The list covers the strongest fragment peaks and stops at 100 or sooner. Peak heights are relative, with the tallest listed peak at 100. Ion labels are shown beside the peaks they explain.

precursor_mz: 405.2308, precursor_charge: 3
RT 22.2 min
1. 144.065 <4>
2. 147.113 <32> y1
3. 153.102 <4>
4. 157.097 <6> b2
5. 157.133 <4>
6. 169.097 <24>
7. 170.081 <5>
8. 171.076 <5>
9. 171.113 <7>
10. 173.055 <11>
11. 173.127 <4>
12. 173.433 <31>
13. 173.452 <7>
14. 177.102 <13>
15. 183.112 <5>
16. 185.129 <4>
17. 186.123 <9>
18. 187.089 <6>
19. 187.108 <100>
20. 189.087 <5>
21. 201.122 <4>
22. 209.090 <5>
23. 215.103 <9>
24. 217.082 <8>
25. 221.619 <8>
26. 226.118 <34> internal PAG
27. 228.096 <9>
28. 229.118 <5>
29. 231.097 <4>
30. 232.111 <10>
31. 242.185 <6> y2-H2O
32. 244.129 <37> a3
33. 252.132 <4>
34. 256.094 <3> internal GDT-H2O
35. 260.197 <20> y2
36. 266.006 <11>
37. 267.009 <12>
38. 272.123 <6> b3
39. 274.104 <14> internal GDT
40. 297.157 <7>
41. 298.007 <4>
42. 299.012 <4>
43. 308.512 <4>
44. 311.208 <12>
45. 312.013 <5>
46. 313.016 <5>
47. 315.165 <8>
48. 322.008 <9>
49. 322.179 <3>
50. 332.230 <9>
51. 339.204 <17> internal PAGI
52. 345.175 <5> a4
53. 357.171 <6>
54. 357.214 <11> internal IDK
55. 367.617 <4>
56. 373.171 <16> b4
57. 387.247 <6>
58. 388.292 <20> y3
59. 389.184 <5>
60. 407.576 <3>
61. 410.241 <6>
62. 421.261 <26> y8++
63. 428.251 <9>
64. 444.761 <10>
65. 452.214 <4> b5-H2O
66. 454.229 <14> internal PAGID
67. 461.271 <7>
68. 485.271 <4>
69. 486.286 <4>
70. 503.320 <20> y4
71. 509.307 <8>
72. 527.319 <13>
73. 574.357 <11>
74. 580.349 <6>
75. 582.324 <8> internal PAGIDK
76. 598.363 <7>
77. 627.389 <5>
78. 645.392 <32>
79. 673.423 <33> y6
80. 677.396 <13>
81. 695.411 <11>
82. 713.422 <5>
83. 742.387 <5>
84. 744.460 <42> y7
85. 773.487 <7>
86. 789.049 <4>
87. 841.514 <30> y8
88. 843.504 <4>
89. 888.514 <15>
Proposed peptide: VGDTPAGIDKLK
Confidence: 99%
Formula: C53H92N14O18
Calculated mass: 1212.6714 Da
Mass error: -0.7 ppm
Share of listed intensity explained: 40%
Cleavages seen: 9 of 11
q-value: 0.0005
Species: Clostridioides difficile

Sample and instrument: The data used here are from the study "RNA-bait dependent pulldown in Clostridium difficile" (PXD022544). Sample origin: Clostridioides difficile 630. The digestion used trypsin. The spectra come from Orbitrap Fusion, and fragmentation was by HCD.